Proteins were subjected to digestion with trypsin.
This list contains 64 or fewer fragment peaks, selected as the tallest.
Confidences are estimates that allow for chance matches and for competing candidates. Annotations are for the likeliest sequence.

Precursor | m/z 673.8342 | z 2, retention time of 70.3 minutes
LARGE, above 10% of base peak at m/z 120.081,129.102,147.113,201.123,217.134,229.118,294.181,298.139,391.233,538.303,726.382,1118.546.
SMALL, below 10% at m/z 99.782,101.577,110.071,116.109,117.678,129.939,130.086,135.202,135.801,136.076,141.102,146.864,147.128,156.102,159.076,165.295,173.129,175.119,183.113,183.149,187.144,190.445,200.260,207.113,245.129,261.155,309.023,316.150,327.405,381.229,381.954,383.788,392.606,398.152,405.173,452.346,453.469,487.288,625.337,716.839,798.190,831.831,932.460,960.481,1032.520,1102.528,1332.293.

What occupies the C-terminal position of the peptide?
Lysine, i.e. K.

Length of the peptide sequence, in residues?
It contains 12 residues.

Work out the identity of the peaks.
[(120.081, "F immonium"), (129.102, "y(1)-18"), (130.086, "y(1)-17"), (147.113, "y(1)"), (159.076, "internal SA"), (201.123, "a(2)"), (217.134, "internal FP-28"), (229.118, "b(2)"), (245.129, "internal FP"), (294.181, "y(2)"), (298.139, "b(3)-18"), (316.150, "b(3)"), (391.233, "y(3)"), (538.303, "y(4)"), (625.337, "y(5)"), (726.382, "y(6)"), (960.481, "y(8)"), (1118.546, "y(10)")]

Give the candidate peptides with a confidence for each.
DLSASFTSFPFK (confidence 99%)

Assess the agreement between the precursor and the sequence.
We calculate m/z 673.8350, so the error is -1.2 ppm.

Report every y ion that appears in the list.
y1, y2, y3, y4, y5, y6, y8 and y10.

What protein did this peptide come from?
GPI transamidase component PIG-T (A0A5K4F8T3), residues 311 to 322.